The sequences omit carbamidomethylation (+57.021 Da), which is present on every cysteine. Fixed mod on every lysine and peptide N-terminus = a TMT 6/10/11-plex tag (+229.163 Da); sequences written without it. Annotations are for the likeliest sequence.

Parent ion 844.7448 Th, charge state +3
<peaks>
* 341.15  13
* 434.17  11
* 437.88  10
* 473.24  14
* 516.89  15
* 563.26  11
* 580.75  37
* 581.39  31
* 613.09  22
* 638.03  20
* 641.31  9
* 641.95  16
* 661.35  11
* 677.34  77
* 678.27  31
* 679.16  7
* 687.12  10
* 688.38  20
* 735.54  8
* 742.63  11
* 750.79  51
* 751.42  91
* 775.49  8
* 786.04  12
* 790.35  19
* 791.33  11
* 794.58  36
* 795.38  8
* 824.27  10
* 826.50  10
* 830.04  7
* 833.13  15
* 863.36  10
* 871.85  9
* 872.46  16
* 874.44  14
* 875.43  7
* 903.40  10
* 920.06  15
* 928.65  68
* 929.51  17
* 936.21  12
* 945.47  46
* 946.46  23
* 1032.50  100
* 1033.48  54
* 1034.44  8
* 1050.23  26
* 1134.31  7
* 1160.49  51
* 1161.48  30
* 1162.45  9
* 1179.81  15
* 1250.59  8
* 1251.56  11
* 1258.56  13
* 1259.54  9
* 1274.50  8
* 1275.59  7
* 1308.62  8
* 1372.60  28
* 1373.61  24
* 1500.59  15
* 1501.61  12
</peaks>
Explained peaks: 1032.50 is b8, 677.34 is y5, 928.65 is b15++, 1033.48 is b8 M+1, 1160.49 is y9, 750.79 is y12++, 945.47 is b7, 580.75 is y9++, 794.58 is y13++, 678.27 is y5 M+1, 1161.48 is y9 M+1, 1372.60 is b11, 1050.23 is b17++ or y18-H2O++, 1373.61 is b11 M+1, 946.46 is b7 M+1, 688.38 is b5, 638.03 is y10++, 790.35 is y6, 516.89 is b8++, 1500.59 is y12, 1179.81 is b19++, 473.24 is b3, 874.44 is b6, 1258.56 is b10, 1501.61 is y12 M+1, 791.33 is y6 M+1, 434.17 is y3, 563.26 is y4, 437.88 is b6++, 903.40 is y7, 687.12 is b11++, 871.85 is b14++, 1259.54 is b10 M+1, 1274.50 is y10, 735.54 is b12++, 830.04 is y14++, 1275.59 is y10 M+1, 875.43 is b6 M+1
Peptide matches: {"SVGSQWASPENPCLINECVR": "99%"}
Formula: C104[13C]4H171N30[15N]O35S2 | Error: +1.0 ppm | Explained intensity: 71% | Backbone bonds with an ion: 14 of 19 | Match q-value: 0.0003 | Protein: von Willebrand factor (VWF, P04275) | Species: Homo sapiens | Measured neutral mass: 2531.213 Da

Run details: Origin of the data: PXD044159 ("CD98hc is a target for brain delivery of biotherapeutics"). Sample from Homo sapiens. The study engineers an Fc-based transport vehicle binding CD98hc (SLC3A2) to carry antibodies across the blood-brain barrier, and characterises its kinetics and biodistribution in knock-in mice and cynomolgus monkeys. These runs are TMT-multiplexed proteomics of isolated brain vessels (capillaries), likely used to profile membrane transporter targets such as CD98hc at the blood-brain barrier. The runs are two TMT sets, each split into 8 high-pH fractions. Proteins were proteolysed with trypsin. Setup: Orbitrap Fusion, CID. Fragment masses are of low resolution, good to about 0.5 m/z.